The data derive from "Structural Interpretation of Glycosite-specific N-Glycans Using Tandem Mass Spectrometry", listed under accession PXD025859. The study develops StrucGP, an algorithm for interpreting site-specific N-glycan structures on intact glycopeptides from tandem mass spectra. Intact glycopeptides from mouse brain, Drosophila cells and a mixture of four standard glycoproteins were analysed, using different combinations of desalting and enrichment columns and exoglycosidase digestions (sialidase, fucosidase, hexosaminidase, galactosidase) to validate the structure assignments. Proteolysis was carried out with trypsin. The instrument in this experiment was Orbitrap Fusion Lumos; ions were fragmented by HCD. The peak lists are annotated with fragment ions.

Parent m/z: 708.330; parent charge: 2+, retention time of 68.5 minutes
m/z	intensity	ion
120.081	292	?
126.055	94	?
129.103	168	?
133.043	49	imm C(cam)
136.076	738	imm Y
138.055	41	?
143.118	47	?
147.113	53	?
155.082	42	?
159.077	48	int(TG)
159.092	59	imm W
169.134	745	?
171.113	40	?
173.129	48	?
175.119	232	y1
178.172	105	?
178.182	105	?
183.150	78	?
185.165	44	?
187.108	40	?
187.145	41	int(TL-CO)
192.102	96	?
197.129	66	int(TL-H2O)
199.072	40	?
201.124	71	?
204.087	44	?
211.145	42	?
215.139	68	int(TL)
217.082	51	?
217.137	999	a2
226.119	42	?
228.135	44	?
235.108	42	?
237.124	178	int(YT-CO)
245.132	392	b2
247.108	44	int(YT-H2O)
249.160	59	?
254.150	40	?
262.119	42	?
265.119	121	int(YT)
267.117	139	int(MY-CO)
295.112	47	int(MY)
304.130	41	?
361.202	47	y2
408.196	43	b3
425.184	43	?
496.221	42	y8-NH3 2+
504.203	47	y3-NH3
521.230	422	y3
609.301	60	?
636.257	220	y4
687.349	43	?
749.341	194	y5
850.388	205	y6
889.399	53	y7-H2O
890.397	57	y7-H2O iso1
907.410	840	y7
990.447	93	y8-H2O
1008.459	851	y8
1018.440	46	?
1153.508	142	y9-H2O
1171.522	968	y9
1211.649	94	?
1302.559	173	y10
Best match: IMYTGTLDC[Carbamidomethyl]WR
Certainty: high, 99%
Modifications: carbamidomethylation on C9 | Molecular formula: C62H94N16O18S2 | Calculated monoisotopic mass: 1414.6373 Da | Share of listed intensity explained: 73% | Bonds covered: 10 of 10 | Peptide ends: one end was not made by the enzyme